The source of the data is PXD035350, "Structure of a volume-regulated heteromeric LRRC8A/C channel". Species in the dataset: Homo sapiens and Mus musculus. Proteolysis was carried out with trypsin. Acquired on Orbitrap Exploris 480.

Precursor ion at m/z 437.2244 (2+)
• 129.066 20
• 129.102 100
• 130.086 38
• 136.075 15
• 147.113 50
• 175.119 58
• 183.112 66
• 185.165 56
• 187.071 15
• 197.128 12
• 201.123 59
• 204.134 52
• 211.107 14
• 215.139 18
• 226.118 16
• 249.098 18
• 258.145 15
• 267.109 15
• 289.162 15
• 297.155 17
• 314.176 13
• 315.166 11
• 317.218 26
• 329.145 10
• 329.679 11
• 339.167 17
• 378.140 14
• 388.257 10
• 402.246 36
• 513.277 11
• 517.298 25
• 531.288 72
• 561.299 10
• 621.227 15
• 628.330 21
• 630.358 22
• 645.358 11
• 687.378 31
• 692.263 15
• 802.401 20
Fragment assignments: 147.113 y_1, 204.134 y_2, 630.358 y_7, 687.378 y_8, 802.401 y_9, 187.071 b_2, 129.102 y_1-H2O, 130.086 y_1-NH3
Rank 1: ADGANALGGK [high, 95%]
Modifications: none | Elemental formula: C35H60N12O14 | Calculated mass: 872.4352 Da | Backbone bonds with an ion: 5 of 9 | Neutral mass: 872.434 Da | Order not shown by the fragments: A4-G8